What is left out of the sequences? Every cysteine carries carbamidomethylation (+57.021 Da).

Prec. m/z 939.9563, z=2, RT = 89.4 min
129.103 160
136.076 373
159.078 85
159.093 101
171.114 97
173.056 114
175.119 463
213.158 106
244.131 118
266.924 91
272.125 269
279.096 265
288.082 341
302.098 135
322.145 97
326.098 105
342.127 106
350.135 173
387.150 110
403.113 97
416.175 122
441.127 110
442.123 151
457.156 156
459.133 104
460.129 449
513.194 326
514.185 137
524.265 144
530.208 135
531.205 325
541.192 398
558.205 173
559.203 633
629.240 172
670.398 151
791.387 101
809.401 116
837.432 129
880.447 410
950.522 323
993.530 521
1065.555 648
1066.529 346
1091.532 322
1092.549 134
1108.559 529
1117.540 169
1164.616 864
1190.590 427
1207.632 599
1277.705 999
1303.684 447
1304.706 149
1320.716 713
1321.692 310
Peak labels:
| m/z | ion |
|---|---|
| 175.119 | y1+ +R |
| 524.265 | y4+ +MFA |
| 809.401 | y6+ +NK(+43.01) |
| 880.447 | y7+ +A |
| 993.530 | y8+ +I |
| 1108.559 | y9+ +D |
| 1207.632 | y10+ +V |
| 1320.716 | y11+ +I |
| 173.056 | b2+ +DG |
| 288.082 | b3+ +D |
| 403.113 | b4+ +D |
| 460.129 | b5+ +G |
| 559.203 | b6+ +V |
| 1091.532 | y9-NH3+ |
| 1190.590 | y10-NH3+ |
| 1303.684 | y11-NH3+ |
| 442.123 | b5-H2O+ |
| 541.192 | b6-H2O+ |
| 531.205 | a6+ |
| 213.158 | internal VI |
| 272.125 | internal DGV |
| 387.150 | internal DDGV |
Leading candidate: DGDDGVIVDIANK(+43.01)MFAR
P(correct): 90%
Mods: carbamylation on K13
Theoretical neutral mass: 1877.8942 Da
Error: +2.1 ppm
Explained intensity: 50%
Backbone bonds with an ion: 12 of 16
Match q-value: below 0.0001
Protein match: Serpin domain-containing protein (DPMN_160153, A0A9D4INI1)
Location: 80-96
Taxon: Dreissena polymorpha
Observed mass: 1877.898 Da
Residues whose order the peaks leave open: D1-G2, N12-K13, M14-A16

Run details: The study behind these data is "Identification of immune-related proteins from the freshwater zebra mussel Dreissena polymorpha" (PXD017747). Biological source: Dreissena polymorpha. The proteins had been digested by trypsin. Mass spectrometer: Q Exactive HF.